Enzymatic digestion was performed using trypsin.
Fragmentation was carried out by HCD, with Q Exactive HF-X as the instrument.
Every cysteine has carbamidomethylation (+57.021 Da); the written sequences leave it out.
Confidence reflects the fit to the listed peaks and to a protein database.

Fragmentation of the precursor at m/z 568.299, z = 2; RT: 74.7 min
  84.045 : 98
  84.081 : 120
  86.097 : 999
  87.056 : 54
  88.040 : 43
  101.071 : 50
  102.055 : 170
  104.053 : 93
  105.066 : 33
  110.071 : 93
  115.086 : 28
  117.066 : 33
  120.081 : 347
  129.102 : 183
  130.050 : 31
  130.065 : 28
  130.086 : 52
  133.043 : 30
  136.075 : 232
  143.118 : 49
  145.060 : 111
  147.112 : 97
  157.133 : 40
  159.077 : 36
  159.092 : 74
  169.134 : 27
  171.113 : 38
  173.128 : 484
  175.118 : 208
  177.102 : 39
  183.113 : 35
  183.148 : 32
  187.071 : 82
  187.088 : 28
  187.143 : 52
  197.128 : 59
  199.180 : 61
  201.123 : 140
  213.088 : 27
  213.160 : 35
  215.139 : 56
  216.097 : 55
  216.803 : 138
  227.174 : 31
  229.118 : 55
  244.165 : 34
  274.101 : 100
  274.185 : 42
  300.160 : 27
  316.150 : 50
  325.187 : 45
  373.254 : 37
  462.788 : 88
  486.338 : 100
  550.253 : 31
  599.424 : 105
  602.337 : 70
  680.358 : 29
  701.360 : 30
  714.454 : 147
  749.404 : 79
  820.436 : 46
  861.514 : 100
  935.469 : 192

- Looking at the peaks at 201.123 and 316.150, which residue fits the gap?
  The gap amounts to 115.027; the matching residue is aspartate (D) at residue mass 115.027.

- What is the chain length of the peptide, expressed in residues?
  Residues: 9.

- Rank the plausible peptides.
  SIDAFWLQR
How sure: confident
Other candidates: none in contention

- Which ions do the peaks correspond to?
  86.097 -> immonium L/I, 173.128 -> a2, 120.081 -> immonium F, 175.118 -> y1, 935.469 -> y7, 201.123 -> b2, 84.045 -> immonium Q-NH3, 187.071 -> int DA, 749.404 -> y5, 159.092 -> immonium W, 602.337 -> y4, 229.118 -> int ID, 316.150 -> b3, 101.071 -> immonium Q, 820.436 -> y6, 88.040 -> immonium D, 159.077 -> int DA-CO, 183.113 -> b2-H2O

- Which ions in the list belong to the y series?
  y1, y4, y5, y6 and y7.

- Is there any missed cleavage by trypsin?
  The peptide contains none.